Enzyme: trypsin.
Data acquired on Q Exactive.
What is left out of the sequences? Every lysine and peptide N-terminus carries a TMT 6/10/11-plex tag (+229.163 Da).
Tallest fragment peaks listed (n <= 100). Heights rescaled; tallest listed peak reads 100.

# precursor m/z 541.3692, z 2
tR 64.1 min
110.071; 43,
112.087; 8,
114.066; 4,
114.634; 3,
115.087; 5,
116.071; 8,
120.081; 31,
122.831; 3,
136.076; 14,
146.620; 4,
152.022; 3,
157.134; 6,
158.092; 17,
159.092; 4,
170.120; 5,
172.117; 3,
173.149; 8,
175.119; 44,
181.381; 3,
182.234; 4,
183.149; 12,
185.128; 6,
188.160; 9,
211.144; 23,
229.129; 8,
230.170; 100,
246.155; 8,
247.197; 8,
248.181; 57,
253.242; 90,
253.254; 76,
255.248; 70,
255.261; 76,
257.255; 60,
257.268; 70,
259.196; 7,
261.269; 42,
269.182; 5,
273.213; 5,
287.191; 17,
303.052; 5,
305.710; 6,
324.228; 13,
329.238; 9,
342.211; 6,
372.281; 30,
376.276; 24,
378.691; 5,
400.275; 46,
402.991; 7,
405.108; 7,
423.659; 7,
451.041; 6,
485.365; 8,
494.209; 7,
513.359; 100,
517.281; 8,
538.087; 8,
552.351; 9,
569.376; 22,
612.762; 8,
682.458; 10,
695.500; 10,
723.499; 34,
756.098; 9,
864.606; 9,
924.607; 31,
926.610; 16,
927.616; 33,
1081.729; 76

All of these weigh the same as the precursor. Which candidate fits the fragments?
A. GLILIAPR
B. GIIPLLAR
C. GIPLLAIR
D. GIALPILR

B (GIIPLLAR). b and y ion matches: 6 for A, 8 for B, 5 for C and 4 for D.

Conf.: 0.99
Assigned peaks:
- imm(R-NH3), 112.087
- y1-NH3, 158.092
- y1, 175.119
- y2-NH3, 229.129
- cleaved tag, 230.170
- y2, 246.155
- a1, 259.196
- b1, 287.191
- int IIP, 324.228
- y3-NH3, 342.211
- a2, 372.281
- b2, 400.275
- a3, 485.365
- b3, 513.359
- y5-NH3, 552.351
- y5, 569.376
- y6, 682.458
- a5, 695.500
- b5, 723.499
- p, 1081.729